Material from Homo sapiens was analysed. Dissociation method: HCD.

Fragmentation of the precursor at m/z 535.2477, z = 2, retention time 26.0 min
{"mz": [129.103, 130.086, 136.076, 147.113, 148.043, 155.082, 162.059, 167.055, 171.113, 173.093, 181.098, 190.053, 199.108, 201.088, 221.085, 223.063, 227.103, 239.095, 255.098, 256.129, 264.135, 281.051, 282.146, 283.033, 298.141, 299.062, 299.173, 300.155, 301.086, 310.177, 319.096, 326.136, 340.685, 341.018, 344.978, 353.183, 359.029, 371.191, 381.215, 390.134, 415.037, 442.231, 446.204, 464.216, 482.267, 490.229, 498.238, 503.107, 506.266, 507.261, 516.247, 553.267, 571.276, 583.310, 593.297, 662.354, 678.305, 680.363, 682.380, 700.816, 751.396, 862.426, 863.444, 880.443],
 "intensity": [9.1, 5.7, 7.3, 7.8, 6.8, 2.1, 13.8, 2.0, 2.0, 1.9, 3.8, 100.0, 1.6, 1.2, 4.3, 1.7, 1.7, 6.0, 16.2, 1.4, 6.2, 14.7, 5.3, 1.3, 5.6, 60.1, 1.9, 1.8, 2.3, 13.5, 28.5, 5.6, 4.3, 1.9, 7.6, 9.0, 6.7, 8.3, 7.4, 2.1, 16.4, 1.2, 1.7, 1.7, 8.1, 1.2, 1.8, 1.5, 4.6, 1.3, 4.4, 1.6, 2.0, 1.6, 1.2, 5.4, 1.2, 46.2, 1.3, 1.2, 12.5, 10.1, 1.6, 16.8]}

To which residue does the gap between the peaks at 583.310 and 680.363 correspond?
Difference 97.053, in line with proline (P) (residue mass 97.053).

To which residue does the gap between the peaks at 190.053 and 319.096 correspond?
Difference 129.043, in line with glutamate (E) (residue mass 129.043).

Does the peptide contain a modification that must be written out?
Yes, modified as follows: acetylation on the N-terminus and oxidation on M1.

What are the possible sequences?
[Acetyl]-M[Oxidation]EAPTTAYK 99%

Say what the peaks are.
mz,ion
147.113,y1
310.177,y2
381.215,y3
482.267,y4
583.310,y5
680.363,y6
340.685,y6 2+
751.396,y7
880.443,y8
190.053,b1
319.096,b2
390.134,b3
129.103,y1-H2O
130.086,y1-NH3
662.354,y6-H2O
862.426,y8-H2O
255.098,b2-CH4SO
301.086,b2-H2O
326.136,b3-CH4SO
162.059,a1
155.082,internal TA-H2O
171.113,internal PT-CO
173.093,internal TA
181.098,internal PT-H2O
199.108,internal PT
201.088,internal EA
282.146,internal PTT-H2O
298.141,internal EAP
300.155,internal PTT
371.191,internal APTT
136.076,imm. Y

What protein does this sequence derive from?
Hematopoietic lineage cell-specific protein (HCLS1, P14317), residues 215 to 223.

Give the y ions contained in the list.
y1, y2, y3, y4, y5, y6, y7 and y8.